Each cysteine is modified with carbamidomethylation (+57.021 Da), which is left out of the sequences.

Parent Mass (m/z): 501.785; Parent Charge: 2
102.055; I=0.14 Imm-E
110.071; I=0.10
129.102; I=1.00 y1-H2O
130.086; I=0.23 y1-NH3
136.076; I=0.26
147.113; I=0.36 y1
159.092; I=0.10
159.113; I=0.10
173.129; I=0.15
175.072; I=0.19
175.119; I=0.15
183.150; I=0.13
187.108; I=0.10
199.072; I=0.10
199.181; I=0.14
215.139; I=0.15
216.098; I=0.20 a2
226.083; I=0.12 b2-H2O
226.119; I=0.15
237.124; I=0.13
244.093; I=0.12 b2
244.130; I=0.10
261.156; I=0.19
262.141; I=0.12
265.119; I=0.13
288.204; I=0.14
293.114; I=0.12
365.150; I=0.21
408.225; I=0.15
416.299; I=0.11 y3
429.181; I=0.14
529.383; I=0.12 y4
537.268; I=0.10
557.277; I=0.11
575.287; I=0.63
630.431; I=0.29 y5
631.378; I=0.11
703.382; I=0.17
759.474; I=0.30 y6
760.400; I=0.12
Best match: NEETLLRK - 99%
Mods: none
Explained intensity: 40%
Bonds covered: 5 of 7
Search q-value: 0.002
Species: Fusobacterium nucleatum
Cleavage: one end was not made by the enzyme
Order not fixed by the main ion series: N1-E2, L6-R7

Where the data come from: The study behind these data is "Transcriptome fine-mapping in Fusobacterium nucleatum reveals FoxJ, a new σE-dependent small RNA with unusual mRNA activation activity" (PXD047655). The sample comes from Fusobacterium nucleatum subsp. nucleatum ATCC 23726. Recorded for this sample: strain: ATCC 23726; material: cells; genome: NZ_CP028109.1. Protease used: trypsin. Instrument = Orbitrap Fusion; fragmentation = HCD.